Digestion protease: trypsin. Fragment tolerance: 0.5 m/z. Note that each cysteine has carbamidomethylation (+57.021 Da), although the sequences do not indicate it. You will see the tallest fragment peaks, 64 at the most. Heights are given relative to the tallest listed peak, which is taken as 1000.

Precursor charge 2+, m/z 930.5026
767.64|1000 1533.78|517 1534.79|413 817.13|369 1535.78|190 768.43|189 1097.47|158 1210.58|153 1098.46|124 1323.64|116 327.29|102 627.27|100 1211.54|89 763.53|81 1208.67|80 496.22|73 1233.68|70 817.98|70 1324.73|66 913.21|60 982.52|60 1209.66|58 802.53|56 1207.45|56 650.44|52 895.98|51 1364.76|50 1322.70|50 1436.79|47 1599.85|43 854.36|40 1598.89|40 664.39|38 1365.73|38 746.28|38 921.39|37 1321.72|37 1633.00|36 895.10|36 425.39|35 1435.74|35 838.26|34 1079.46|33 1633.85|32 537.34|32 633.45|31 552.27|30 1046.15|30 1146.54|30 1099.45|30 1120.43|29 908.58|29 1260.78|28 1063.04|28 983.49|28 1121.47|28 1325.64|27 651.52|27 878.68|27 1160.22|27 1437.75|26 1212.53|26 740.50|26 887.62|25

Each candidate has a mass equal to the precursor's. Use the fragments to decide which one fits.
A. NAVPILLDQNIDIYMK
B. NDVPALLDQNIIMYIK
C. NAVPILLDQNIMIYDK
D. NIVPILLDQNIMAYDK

Answer: D
Per candidate, the matched b and y ions number 4 for A, 2 for B, 8 for C and 24 for D.

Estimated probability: 0.99
Interpreted peaks: 767.64 -> y13(2+), 1533.78 -> y13, 1534.79 -> y13 iso1, 817.13 -> y14(2+), 1097.47 -> y9, 1210.58 -> y10, 1098.46 -> y9 iso1, 1323.64 -> y11, 327.29 -> b3, 627.27 -> y5, 1211.54 -> y10 iso1, 763.53 -> b7, 496.22 -> y4, 1233.68 -> b11, 1324.73 -> y11 iso1, 982.52 -> y8, 650.44 -> b6, 1364.76 -> b12, 1436.79 -> y12, 1599.85 -> b14 iso1, 854.36 -> y7, 1598.89 -> b14, 1365.73 -> b12 iso1, 1633.00 -> y14, 1435.74 -> b13, 1079.46 -> y9-18, 1633.85 -> y14 iso1, 537.34 -> b5, 633.45 -> b6-17, 983.49 -> y8 iso1, 651.52 -> b6 iso1, 1437.75 -> y12 iso1, 740.50 -> y6